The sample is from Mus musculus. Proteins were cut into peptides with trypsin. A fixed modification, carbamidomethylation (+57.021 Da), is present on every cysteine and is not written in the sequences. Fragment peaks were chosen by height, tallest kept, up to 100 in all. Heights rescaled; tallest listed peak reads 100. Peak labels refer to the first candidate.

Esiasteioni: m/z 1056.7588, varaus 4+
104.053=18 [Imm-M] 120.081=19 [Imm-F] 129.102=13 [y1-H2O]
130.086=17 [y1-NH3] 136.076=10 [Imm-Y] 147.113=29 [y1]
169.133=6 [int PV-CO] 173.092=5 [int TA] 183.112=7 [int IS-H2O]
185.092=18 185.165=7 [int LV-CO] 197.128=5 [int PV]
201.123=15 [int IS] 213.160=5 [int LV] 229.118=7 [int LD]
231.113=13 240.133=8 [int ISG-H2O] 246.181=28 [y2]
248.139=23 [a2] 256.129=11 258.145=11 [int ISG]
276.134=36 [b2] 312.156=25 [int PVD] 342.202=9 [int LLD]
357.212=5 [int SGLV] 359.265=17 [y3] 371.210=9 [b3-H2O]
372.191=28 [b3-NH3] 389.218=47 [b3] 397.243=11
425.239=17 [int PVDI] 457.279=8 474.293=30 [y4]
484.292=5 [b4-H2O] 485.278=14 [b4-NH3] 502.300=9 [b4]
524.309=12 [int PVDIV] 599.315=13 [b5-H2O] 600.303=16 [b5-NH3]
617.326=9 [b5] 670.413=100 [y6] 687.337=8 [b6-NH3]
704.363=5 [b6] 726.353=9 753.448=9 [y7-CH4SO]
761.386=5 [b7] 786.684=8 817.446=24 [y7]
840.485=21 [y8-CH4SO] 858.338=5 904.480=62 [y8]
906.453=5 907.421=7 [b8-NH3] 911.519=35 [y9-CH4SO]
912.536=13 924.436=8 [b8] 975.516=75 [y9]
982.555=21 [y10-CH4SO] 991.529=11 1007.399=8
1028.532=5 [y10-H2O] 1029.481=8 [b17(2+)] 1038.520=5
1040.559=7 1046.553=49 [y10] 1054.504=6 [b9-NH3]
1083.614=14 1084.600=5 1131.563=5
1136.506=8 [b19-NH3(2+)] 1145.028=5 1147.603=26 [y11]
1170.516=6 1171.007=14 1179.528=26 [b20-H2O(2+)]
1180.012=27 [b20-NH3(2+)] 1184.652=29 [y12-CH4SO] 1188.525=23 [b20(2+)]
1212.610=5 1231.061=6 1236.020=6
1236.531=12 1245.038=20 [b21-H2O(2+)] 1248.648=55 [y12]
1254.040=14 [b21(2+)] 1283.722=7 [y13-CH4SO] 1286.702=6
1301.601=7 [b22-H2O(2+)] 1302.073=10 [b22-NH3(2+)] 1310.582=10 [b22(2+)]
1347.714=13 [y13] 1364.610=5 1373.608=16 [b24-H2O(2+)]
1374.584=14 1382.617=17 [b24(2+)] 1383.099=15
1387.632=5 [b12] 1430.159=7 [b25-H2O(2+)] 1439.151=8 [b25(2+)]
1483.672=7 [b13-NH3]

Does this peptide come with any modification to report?
Yes, specifically oxidation on M32.

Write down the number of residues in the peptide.
Its length is 38 residues.

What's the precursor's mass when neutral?
4223.006 Da, the result of (m/z minus 1.00728) times 4.

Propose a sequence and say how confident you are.
QFLLDSGYFSDNILCHFCASMISGLVTTAASM(ox)PVDIVK - 0.99

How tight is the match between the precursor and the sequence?
The calculated value is m/z 1056.7595, and the resulting error is -0.6 ppm.

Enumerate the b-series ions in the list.
b2, b3, b4, b5, b6, b7, b8, b12, b17, b20, b21, b22, b24 and b25.